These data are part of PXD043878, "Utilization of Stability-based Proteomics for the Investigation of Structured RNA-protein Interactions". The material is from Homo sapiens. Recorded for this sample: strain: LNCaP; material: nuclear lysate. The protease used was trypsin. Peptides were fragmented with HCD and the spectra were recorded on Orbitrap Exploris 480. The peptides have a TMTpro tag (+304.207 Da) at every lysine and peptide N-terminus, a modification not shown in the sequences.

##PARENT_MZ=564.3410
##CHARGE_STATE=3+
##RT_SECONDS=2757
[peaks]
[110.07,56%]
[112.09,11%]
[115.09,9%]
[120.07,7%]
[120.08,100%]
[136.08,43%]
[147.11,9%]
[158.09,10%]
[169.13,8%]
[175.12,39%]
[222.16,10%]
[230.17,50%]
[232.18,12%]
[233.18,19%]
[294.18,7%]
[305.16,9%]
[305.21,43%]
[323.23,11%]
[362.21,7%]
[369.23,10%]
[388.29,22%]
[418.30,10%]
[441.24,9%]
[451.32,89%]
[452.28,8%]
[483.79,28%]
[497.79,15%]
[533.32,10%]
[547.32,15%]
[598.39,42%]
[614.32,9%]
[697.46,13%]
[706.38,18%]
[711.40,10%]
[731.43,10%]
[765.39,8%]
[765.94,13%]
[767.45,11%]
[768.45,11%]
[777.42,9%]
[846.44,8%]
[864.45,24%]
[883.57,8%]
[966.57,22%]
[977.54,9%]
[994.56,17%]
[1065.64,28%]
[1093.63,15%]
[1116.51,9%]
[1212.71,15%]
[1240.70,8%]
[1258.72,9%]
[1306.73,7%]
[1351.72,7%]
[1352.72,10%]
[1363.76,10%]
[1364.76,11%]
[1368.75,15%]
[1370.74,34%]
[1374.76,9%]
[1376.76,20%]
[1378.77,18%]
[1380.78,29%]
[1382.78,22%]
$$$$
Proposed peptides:
1. FRDASLVFK (prob. 0.99)
Formula: C67[13C]14H129N15[15N]4O19
Share of listed intensity explained: 43%
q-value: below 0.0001
Taxon: Homo sapiens
Assignments: 112.09 [imm. R-NH3]; 120.08 [imm. F]; 305.21 [cleaved tag]; 362.21 [b3++]; 441.24 [b5++]; 451.32 [y1]; 452.28 [b1]; 497.79 [b6++]; 547.32 [b7++]; 598.39 [y2]; 697.46 [y3]; 706.38 [b3-NH3]; 777.42 [b4-NH3]; 864.45 [b5-NH3]; 966.57 [a6]; 977.54 [b6-NH3]; 994.56 [b6]; 1065.64 [a7]; 1093.63 [b7]; 1212.71 [a8]; 1240.70 [b8]